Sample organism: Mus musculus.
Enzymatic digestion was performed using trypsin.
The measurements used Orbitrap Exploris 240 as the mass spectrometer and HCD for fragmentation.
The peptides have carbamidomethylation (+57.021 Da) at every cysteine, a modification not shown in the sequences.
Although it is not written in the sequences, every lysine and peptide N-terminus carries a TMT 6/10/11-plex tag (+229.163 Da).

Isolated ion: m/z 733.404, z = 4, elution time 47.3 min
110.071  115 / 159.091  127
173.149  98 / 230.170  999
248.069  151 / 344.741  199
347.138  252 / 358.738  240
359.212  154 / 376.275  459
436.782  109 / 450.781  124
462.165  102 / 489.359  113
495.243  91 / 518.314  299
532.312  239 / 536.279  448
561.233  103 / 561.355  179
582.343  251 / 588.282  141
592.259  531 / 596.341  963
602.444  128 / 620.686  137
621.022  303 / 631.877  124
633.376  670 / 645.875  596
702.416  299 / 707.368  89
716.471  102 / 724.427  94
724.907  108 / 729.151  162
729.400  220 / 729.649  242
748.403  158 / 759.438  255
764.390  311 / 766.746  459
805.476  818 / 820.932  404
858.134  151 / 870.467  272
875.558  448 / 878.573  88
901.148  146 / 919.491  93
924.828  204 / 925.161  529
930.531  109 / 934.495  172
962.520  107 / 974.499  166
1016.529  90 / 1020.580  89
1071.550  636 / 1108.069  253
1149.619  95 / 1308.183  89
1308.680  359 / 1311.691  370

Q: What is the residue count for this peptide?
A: 18 residues in total.

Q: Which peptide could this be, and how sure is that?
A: EKPSYQVINWRPPEDQEK
Match probability: 0.99

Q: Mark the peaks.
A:
Imm-W	159.091
cleaved tag	230.170
b2++	358.738
b1	359.212
y1	376.275
b4++	450.781
b5++	532.312
y7++	536.279
b6++	596.341
b11+++	620.686
b11+++ M+1	621.022
y3	633.376
b7++	645.875
b8++	702.416
y9++	707.368
b2	716.471
parent-NH3++++	729.151
parent-NH3++++ M+1	729.400
parent-NH3++++ M+2	729.649
y4	748.403
b9++	759.438
y10++	764.390
b15+++	766.746
y11++	820.932
y17+++	858.134
y12++	870.467
b11++	930.531
y13++	934.495
y6	974.499
y7	1071.550
y16++	1108.069
b15++	1149.619

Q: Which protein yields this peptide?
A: UDP-glucuronosyltransferase 3A2 (Ugt3a2, Q8JZZ0), residues 69 to 86; number of other genes with the same peptide: 1.

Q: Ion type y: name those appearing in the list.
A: y1, y3, y4, y6, y7, y9, y10, y11, y12, y13, y16 and y17.